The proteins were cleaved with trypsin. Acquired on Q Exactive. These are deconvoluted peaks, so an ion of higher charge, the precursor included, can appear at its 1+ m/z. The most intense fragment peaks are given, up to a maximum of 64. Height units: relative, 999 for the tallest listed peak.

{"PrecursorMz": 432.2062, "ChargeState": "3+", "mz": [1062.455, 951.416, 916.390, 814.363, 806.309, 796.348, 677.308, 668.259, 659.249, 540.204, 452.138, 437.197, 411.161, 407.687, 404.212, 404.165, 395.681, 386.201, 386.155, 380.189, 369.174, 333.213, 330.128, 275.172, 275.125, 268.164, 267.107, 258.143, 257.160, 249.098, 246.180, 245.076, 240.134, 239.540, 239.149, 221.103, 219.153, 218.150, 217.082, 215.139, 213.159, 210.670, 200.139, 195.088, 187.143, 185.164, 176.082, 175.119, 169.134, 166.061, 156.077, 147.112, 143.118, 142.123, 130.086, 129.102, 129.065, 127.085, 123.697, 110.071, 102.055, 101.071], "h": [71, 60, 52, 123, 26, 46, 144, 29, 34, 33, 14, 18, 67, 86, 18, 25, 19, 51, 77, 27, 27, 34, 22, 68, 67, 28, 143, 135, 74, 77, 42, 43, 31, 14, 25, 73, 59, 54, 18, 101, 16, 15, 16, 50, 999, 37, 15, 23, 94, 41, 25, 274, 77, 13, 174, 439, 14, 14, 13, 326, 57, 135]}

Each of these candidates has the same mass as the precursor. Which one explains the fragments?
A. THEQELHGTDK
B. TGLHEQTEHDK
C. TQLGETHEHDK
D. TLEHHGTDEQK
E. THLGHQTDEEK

Best fit: D

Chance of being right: 99%
What each peak is:
  147.112 y1
  275.172 y2
  404.212 y3
  677.308 y6
  814.363 y7
  407.687 y7++
  951.416 y8
  215.139 b2
  129.102 y1-H2O
  130.086 y1-NH3
  257.160 y2-H2O
  258.143 y2-NH3
  386.201 y3-H2O
  796.348 y7-H2O
  1062.455 y9-H2O
  437.197 b8-H2O++
  187.143 a2
  195.088 internal-HG
  217.082 internal-TD
  245.076 internal-DE
  249.098 internal-EH-H2O
  267.107 internal-EH
  275.125 internal-HH
  380.189 internal-LEH
  386.155 internal-EHH-H2O
  404.165 internal-EHH
  411.161 internal-HGTD
  101.071 Imm-Q
  102.055 Imm-E
  110.071 Imm-H